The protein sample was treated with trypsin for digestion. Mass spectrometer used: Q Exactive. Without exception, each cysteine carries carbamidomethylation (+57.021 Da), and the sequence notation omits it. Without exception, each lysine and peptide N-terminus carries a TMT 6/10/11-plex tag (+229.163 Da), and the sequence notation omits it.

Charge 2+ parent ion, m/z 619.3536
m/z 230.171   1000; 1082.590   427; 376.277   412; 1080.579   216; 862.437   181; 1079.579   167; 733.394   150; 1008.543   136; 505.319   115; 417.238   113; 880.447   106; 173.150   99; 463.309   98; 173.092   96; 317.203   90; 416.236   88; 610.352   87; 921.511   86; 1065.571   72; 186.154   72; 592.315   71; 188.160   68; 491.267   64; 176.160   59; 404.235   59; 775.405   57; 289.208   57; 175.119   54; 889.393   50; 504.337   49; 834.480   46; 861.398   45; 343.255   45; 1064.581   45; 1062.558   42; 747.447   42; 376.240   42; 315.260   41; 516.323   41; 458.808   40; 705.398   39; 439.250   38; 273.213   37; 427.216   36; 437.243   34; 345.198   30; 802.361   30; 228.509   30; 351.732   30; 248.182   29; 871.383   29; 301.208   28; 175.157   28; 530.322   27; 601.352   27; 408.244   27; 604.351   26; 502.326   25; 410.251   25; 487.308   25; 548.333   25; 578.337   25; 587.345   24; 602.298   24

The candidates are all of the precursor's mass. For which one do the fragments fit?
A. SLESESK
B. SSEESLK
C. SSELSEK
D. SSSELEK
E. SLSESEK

Which one? D, SSSELEK.

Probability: 90%
What each peak is: 230.171 is intact tag | 289.208 is a_1 | 317.203 is b_1 | 376.240 is a_2 | 376.277 is y_1 | 404.235 is b_2 | 487.308 is y_2-18 | 491.267 is b_3 | 505.319 is y_2 | 602.298 is b_4-18 | 610.352 is precursor-18^2 | 705.398 is a_5 | 733.394 is b_5 | 747.447 is y_4 | 834.480 is y_5 | 862.437 is b_6 | 921.511 is y_6